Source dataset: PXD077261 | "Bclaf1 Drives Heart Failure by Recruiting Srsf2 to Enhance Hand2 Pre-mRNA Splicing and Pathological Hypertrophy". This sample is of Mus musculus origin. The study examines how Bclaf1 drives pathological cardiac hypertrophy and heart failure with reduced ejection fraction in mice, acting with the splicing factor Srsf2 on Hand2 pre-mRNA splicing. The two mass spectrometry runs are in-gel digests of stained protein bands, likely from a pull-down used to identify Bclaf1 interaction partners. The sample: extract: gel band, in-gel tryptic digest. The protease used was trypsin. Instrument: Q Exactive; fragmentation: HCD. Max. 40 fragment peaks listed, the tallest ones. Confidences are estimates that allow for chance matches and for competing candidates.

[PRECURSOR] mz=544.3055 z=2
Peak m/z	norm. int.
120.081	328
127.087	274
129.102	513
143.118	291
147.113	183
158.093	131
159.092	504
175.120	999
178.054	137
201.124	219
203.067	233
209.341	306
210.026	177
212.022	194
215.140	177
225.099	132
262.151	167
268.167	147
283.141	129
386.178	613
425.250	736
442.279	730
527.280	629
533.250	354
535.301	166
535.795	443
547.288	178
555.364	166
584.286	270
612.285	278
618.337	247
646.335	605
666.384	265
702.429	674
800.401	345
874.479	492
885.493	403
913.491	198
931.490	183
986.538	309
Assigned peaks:
175.120: y1
442.279: y4
555.364: y5
702.429: y6
874.479: y8
386.178: b3
533.250: b4
646.335: b5
800.401: b7
913.491: b8
158.093: y1-NH3
425.250: y4-NH3
618.337: a5
885.493: a8
535.301: prec-H2O++
535.795: prec-NH3++
268.167: IPG internal
120.081: immonium F
Call: [Carbamidomethyl]-RGDFIPGLR - favoured, 70%